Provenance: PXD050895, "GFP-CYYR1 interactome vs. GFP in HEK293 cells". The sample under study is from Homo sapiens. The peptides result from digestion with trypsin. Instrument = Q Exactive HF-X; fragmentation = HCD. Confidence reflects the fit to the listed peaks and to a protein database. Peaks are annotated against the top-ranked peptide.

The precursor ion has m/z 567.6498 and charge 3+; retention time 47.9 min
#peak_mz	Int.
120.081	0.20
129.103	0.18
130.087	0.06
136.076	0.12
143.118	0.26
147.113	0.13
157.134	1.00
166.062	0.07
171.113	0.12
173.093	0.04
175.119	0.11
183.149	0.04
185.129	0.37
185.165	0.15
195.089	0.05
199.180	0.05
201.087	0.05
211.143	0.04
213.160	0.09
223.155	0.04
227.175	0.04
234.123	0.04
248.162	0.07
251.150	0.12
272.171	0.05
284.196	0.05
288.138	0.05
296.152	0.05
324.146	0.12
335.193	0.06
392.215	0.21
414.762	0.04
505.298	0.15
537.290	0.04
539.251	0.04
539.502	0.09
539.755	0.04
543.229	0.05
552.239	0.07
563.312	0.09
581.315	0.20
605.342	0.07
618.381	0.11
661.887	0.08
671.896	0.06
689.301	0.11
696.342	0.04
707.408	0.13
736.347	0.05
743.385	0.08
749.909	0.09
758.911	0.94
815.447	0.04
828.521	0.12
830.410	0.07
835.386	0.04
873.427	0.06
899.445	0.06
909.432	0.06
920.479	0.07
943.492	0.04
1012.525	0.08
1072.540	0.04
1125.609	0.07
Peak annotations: 147.113 (y1), 248.162 (y2), 335.193 (y3), 392.215 (y4), 505.298 (y5), 618.381 (y6), 828.521 (y8), 414.762 (y8++), 671.896 (y12++), 707.408 (y13++), 758.911 (y14++), 815.447 (y15++), 185.129 (b2), 288.138 (b3), 873.427 (b8), 129.103 (y1-H2O), 130.087 (y1-NH3), 749.909 (y14-H2O++), 157.134 (a2), 143.118 (IG-CO internal), 171.113 (IG internal), 173.093 (AT internal), 183.149 (PL-CO internal), 199.180 (LL-CO internal), 211.143 (PL internal), 227.175 (LL internal), 284.196 (LIG internal)
Best candidate: ALCATRQEPLLIGSTK, 99%
Mods: none; Calculated monoisotopic mass: 1699.9291 Da; Cleavages seen: 11 of 15; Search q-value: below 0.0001; Protein match: Fatty acid synthase (FASN, P49327); Precursor neutral mass: 1699.928 Da; Order not shown by the fragments: T5-E8, P9-L10